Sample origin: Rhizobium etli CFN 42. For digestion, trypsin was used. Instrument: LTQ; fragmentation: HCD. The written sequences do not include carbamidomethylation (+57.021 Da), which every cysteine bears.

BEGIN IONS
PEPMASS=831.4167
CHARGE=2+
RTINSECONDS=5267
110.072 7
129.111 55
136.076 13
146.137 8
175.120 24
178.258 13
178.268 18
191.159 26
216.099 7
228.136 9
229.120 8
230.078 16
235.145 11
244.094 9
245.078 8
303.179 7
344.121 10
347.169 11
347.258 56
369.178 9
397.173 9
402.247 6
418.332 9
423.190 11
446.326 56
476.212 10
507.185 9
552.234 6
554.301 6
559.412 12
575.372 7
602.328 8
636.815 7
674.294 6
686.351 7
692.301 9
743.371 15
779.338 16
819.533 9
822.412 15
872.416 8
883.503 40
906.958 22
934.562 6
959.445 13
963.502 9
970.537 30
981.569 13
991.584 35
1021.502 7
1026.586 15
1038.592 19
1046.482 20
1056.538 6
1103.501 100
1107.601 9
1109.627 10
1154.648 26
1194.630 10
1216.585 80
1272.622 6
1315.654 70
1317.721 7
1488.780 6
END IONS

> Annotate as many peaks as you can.
175.12 y1; 303.18 y2; 602.33 y5; 883.50 y8; 970.54 y9; 1107.60 y10; 554.30 y10(2+); 1194.63 y11; 397.17 b4; 692.30 b7; 779.34 b8; 674.29 b7-H2O; 369.18 a4; 822.41 precursor-H2O(2+); 110.07 immonium H

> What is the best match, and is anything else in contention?
1. [-17.0265]-QADVASHSPAIAVEQR (98%)

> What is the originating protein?
Probable ABC transporter, permease protein (RHE_CH03252, Q2K570), residues 153 to 168.

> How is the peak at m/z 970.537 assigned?
What appears at m/z 970.537 is y9, namely the last 9 residues (SPAIAVEQR), charge 1+.